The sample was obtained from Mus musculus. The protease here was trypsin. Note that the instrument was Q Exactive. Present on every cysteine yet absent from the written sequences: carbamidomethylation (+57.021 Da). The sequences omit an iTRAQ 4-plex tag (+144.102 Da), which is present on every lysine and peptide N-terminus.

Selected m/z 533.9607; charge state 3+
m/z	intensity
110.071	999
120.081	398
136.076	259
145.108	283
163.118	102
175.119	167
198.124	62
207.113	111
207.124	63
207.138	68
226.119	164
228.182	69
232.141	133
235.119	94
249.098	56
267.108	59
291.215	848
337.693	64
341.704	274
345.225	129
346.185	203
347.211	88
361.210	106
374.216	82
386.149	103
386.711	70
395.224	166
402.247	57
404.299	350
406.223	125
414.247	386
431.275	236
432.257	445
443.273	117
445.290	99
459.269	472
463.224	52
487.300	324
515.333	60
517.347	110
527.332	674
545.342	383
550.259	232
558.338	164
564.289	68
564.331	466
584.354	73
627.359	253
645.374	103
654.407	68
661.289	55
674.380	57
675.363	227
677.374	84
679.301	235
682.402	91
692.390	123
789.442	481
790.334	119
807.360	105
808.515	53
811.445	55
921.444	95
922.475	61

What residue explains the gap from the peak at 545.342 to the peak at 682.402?
With a residue mass of 137.059, histidine (H) matches the gap of 137.060.

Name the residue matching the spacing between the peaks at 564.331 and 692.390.
Observed difference: 128.059. Matching residue: glutamine (Q). Residue mass: 128.059.

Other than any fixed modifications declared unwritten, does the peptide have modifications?
No, nothing to report.

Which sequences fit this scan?
SISIHEPQCLK
P(correct): 99%

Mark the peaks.
imm. H (110.071); y1 (291.215); b4-H2O (527.332); y5 (789.442); y3 (564.331); b3 (432.257); b3-H2O (414.247); b4 (545.342); y2 (404.299); whole tag (145.108); b5 2+ (341.704); y4-NH3 (675.363); y5 2+ (395.224); PQ internal (226.119); b1 (232.141); b2 (345.225); b6 2+ (406.223); y4 (692.390); a4 (517.347); PQC internal (386.149); b5 (682.402); y5-NH3 2+ (386.711); a5 (654.407); PQ-CO internal (198.124); HE internal (267.108); y4-H2O (674.380); HE-H2O internal (249.098); b6 (811.445)

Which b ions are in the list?
b1, b2, b3, b4, b5 and b6.

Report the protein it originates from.
RIKEN cDNA 1700034E13 gene (1700034E13Rik, Q9D2T6), residues 21 to 31.